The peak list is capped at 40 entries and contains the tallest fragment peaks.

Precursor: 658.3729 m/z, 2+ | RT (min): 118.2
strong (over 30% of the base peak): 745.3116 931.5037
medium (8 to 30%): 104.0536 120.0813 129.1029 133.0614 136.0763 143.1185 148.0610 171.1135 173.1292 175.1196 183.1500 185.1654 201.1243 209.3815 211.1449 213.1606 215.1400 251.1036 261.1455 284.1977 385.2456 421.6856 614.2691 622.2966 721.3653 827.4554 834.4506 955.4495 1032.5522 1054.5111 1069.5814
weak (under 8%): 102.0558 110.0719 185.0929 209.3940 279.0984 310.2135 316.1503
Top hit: GLITPIVFNADR, probability 99%
Modified residues: none
Mass error: +1.3 ppm
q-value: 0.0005
Explained peaks:
m/z 175.1196: y1+
m/z 622.2966: y5+
m/z 721.3653: y6+
m/z 834.4506: y7+
m/z 931.5037: y8+
m/z 1032.5522: y9+
m/z 171.1135: b2+
m/z 284.1977: b3+
m/z 385.2456: b4+
m/z 143.1185: a2+
m/z 310.2135: int PIV
m/z 120.0813: Imm-F

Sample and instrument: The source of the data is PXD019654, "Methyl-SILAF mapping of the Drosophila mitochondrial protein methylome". Organism: Drosophila melanogaster. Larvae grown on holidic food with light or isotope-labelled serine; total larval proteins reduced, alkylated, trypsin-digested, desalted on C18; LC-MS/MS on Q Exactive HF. The proteins were cleaved with trypsin. The technique used to fragment the peptides was HCD.